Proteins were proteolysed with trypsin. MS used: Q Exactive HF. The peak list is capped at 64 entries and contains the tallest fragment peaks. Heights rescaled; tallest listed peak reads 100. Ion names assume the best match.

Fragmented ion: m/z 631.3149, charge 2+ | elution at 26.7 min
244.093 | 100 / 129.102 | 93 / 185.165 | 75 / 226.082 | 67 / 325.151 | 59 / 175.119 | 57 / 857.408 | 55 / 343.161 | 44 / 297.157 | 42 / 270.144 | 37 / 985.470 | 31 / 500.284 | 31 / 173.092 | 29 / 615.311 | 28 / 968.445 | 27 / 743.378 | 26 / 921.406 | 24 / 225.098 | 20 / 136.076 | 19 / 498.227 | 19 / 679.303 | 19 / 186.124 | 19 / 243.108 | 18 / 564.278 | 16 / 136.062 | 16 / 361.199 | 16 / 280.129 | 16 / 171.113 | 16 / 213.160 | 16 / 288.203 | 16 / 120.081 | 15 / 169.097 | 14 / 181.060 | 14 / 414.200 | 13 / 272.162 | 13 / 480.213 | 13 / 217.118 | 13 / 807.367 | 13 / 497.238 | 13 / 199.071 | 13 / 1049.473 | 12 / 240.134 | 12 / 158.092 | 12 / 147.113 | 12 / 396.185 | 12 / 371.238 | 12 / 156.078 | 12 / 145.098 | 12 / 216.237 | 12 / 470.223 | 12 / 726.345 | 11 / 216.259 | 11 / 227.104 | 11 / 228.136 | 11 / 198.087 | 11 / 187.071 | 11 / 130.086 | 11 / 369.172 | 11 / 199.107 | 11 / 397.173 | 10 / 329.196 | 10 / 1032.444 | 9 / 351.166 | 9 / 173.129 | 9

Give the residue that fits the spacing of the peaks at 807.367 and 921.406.
The spacing of 114.039 matches asparagine (N), whose residue mass is 114.043.

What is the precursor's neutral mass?
Using (m/z − 1.00728) × 2, the mass is 1260.615 Da.

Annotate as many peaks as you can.
175.119 (y1), 288.203 (y2), 564.278 (y4), 679.303 (y5), 807.367 (y6), 921.406 (y7), 1049.473 (y8), 213.160 (b2), 158.092 (y1-17), 371.238 (y3-64), 500.284 (y4-64), 615.311 (y5-64), 857.408 (y7-64), 985.470 (y8-64), 1032.444 (y8-17), 185.165 (a2)

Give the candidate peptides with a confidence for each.
LVQNQDEM(+15.99)IR
Reliability: 99%
Other contenders: nothing close

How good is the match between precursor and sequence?
Compared with the calculated m/z (631.3139), the error amounts to +1.6 ppm.

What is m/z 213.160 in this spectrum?
At m/z 213.160: b2, corresponding to the first 2 residues (LV), charge 1+.